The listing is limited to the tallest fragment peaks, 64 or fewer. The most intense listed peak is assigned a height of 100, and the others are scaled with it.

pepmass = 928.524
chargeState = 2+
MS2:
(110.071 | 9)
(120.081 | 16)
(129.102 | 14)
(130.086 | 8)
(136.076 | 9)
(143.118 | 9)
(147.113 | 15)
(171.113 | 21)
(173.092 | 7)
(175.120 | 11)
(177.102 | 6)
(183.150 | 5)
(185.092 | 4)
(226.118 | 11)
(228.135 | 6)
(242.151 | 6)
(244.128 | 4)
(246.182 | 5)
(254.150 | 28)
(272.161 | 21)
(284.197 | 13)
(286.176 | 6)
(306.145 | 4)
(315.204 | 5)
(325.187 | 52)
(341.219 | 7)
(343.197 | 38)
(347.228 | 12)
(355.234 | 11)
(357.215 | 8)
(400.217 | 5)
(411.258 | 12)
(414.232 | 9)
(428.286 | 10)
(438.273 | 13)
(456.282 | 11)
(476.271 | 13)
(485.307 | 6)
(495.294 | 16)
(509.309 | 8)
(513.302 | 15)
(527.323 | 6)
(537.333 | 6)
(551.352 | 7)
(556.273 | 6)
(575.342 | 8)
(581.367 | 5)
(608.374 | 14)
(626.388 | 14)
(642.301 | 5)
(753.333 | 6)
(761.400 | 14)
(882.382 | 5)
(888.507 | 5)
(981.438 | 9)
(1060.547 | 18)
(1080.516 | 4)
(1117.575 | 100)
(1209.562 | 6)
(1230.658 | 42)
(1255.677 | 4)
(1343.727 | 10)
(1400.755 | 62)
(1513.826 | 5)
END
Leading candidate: none found

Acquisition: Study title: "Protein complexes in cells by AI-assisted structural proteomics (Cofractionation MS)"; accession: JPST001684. In terms of species, the sample is from Bacillus subtilis subsp. subtilis str. 168. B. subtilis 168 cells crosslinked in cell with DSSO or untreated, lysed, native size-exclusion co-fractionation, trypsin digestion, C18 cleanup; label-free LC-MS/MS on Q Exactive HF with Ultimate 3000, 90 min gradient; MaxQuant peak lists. Recorded for this sample: strain: 168. Digestion: trypsin.